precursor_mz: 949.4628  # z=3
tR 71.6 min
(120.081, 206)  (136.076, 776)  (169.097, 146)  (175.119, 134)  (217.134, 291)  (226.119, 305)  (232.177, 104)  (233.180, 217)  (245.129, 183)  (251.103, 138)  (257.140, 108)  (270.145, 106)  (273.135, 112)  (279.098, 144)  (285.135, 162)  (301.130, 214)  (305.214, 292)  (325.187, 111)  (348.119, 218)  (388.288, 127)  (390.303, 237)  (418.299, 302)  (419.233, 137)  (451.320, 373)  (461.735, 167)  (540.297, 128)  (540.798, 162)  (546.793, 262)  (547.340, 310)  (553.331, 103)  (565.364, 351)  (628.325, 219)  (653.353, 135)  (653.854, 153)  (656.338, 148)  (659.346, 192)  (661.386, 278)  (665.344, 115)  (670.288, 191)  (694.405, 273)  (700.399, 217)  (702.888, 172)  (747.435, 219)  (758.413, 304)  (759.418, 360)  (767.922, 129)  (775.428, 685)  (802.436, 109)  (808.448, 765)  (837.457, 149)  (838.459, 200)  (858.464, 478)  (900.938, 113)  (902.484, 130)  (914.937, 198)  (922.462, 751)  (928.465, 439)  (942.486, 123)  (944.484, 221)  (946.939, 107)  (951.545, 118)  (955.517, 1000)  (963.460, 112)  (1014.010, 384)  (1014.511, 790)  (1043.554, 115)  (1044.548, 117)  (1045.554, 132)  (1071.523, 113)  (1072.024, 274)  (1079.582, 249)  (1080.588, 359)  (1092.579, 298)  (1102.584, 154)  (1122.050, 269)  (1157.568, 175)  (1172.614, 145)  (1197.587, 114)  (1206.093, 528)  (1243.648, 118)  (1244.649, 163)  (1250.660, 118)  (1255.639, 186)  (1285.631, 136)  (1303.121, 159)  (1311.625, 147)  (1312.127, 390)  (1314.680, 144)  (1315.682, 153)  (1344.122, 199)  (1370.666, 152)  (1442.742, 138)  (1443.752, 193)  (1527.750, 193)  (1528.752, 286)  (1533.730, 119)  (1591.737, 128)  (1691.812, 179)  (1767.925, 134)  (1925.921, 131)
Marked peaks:
y1 +K[TMTpro]	451.320
y2 +N	565.364
y3 +E	694.405
y4 +N	808.448
y5 +F	955.517
y6 +H	1092.579
y6^2	546.793
y7 +Y	1255.639
y7^2	628.325
y8 +D	1370.666
y9 +Y	1533.730
b1 +[TMTpro]-L	418.299
b2 +E	547.340
b3 +N	661.386
b4 +N	775.428
b5 +M[Oxidation]	922.462
b10	1591.737
b5-CH4SO	858.464
b7-CH4SO	1102.584
b10-CH4SO	1527.750
a1	390.303
a4	747.435
internal PFFYD	670.288
Imm-F	120.081
Imm-Y	136.076
intact tag	305.214
b10-CH4SO iso1	1528.752
Putative peptide: [TMTpro]-LENNM[Oxidation]PFFYDYHFNENK[TMTpro]
Match probability: 0.99
Chemical formula: C119[13C]14H186N26[15N]4O37S | Precursor mass error: -0.0 ppm | Explained intensity: 41% | Bond coverage: 14 of 16 | Neutral mass: 2845.367 Da

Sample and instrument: Biological source: Mus musculus. Proximity biotinylation with an Arl13b-TurboID knock-in mouse was used to map the proteome of primary cilia in brain and compare it with kidney cilia. Streptavidin-enriched biotinylated proteins from TurboID and control tissues were quantified by multiplexed TMTpro proteomics after high-pH fractionation. The sample: extract: streptavidin-enriched biotinylated proteins; fraction: fraction 7. Protease used: trypsin. Acquired with HCD fragmentation.